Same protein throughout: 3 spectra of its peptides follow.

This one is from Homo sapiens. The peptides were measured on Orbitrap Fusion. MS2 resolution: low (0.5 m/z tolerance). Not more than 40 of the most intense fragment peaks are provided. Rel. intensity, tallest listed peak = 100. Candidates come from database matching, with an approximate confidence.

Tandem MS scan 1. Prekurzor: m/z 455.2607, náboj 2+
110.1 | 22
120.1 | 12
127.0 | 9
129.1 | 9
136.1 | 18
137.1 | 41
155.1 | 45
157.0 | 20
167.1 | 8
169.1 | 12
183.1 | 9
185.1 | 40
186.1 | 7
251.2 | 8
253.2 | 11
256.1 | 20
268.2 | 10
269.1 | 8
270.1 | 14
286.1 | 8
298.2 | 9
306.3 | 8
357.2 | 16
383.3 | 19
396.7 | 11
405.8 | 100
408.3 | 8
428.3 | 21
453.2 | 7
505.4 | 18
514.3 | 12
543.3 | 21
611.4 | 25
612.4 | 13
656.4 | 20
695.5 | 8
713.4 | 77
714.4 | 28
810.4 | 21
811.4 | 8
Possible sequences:
1) VPGIDATTK[+8.0142] - 0.99
Matched peaks: {"137.1": "y1-H2O", "155.1": "y1", "169.1": "a2", "256.1": "y2", "357.2": "y3", "405.8": "y8++", "428.3": "y4", "543.3": "y5", "656.4": "y6", "713.4": "y7", "714.4": "y7 isotope", "810.4": "y8", "811.4": "y8 isotope"}

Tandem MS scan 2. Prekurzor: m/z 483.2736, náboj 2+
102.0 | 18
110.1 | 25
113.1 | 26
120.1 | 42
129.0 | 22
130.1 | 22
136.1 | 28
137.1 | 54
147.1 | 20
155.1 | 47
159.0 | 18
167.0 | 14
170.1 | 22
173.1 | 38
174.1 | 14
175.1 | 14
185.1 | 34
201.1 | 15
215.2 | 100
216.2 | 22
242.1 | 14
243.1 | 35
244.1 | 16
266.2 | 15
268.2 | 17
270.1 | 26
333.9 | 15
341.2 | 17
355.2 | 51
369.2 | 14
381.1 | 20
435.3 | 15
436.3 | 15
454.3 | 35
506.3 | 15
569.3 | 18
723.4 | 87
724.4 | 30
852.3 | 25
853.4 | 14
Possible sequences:
1) LEGPDVSLK[+8.0142] - 0.99
Matched peaks: {"137.1": "y1-H2O", "155.1": "y1", "215.2": "a2", "243.1": "b2", "268.2": "y2", "333.9": "y6++", "355.2": "y3", "369.2": "a4", "454.3": "y4", "569.3": "y5", "723.4": "y7", "724.4": "y7 isotope", "852.3": "y8", "853.4": "y8 isotope"}

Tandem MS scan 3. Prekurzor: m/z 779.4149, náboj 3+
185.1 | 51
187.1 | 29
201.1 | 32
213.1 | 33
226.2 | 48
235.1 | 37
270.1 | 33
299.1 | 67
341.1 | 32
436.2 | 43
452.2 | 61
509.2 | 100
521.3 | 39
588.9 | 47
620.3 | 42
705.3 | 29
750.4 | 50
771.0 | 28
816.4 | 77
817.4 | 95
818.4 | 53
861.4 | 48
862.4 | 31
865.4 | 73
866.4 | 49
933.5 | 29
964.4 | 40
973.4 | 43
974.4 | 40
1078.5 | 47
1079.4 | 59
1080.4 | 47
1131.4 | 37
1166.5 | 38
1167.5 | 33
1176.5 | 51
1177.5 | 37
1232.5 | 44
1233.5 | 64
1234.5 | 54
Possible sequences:
1) IK[+8.0142]GDVPSVGLEGPDVDLQGPEAK[+8.0142] - 0.99
Matched peaks: {"226.2": "y2", "452.2": "y4", "509.2": "y5", "521.3": "b5", "588.9": "y11++", "620.3": "b13-H2O++ or y6-NH3", "705.3": "b7", "750.4": "y7", "816.4": "y16++", "861.4": "b9", "862.4": "b9 isotope", "865.4": "y8", "866.4": "y8 isotope", "964.4": "y9", "1079.4": "y10", "1080.4": "y10 isotope", "1176.5": "y11", "1177.5": "y11 isotope", "1233.5": "y12", "1234.5": "y12 isotope"}

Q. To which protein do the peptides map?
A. Neuroblast differentiation-associated protein AHNAK (AHNAK, Q09666).